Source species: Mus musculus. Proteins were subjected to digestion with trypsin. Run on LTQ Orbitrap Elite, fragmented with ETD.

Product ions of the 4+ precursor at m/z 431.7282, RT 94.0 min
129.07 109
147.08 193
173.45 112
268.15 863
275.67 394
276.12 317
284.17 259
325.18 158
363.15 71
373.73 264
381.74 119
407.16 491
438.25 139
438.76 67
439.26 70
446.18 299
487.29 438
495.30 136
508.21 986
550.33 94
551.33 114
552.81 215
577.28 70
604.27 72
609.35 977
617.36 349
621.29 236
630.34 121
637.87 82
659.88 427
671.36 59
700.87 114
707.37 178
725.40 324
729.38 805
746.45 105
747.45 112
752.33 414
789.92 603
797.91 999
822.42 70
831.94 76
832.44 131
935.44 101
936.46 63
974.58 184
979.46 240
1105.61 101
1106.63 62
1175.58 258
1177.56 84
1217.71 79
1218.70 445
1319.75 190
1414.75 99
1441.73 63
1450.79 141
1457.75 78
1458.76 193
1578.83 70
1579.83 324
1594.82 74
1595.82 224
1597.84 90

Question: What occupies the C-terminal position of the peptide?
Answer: Lysine, K.

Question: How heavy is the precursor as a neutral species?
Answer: Computed: 1722.884 Da. Method: (m/z − 1.00728) × 4.

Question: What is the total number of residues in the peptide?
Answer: Residue count: 15.

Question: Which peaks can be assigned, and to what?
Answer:
284.17	y2
438.25	y4
268.15	z2
325.18	z3
550.33	z5
275.67	z5(2+)
746.45	z7
373.73	z7(2+)
487.29	z9(2+)
552.81	z10(2+)
1217.71	z11
609.35	z11(2+)
659.88	z12(2+)
725.40	z13(2+)
1578.83	z14
789.92	z14(2+)
147.08	c1
276.12	c2
407.16	c3
508.21	c4
621.29	c5
752.33	c6
979.46	c8
1175.58	c10
700.87	c12(2+)
1457.75	c13
729.38	c13(2+)
1594.82	c14
797.91	c14(2+)
551.33	z5+H
747.45	z7+H
974.58	z9+H
1105.61	z10+H
1218.70	z11+H
1319.75	z12+H
1450.79	z13+H
1579.83	z14+H

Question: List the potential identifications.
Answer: EEMTLMLNVPKPGHK, near certain

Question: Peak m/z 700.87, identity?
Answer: m/z 700.87, ion c12(2+), the first 12 residues (EEMTLMLNVPKP), charge 2+.

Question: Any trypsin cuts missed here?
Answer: Missed cleavages: none.